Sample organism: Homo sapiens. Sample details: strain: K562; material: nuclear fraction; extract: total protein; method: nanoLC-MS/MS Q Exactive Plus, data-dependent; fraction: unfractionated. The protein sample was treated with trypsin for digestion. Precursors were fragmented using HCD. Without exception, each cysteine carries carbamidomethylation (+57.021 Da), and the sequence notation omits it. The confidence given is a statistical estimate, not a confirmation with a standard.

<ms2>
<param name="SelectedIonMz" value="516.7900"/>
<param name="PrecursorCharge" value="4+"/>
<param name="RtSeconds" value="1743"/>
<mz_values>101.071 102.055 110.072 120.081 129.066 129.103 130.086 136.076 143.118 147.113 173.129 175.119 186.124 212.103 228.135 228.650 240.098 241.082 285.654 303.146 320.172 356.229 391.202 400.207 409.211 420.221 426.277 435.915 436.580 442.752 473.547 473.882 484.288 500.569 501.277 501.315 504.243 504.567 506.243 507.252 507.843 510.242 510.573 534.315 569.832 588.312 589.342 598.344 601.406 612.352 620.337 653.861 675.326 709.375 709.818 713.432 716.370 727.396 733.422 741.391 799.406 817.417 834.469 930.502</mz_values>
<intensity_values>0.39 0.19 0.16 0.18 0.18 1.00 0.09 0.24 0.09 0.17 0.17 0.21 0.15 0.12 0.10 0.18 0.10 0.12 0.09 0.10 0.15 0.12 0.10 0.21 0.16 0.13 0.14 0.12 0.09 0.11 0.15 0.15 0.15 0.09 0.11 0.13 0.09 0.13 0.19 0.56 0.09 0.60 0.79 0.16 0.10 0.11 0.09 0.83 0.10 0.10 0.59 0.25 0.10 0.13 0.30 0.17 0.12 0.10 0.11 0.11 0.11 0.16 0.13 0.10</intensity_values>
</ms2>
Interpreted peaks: y1 +K (147.113), y5 (601.406), y7++ +HI (426.277), y9++ +TD (534.315), y10++ +A (569.832), y11++ +G (598.344), b2 +GK (186.124), b4 +GL (356.229), b6 +GA (484.288), b7 +Q (612.352), b8 +E (741.391), y1-H2O (129.103), y1-NH3 (130.086), y11-H2O++ (589.342), y12-NH3++ (653.861), int(GLG) (228.135), immonium Q (101.071), immonium E (102.055), immonium H (110.072)
Putative peptide: GKGLGAQEQGATDHIKVQVK
Reliability: highly likely, 90%
Alternative assignments: -
PTMs: none
Formula: C88H150N28O29
Calculated monoisotopic mass: 2063.1124 Da
Intensity explained: 35%
From protein: PIN2/TERF1-interacting telomerase inhibitor 1 (PINX1, Q96BK5)
Residues: 42-61
Organism: Homo sapiens
Measured neutral mass: 2063.131 Da
Order not shown by the fragments: G1-K2, G3-L4, G5-A6, T12-D13, H14-I15, K16-V19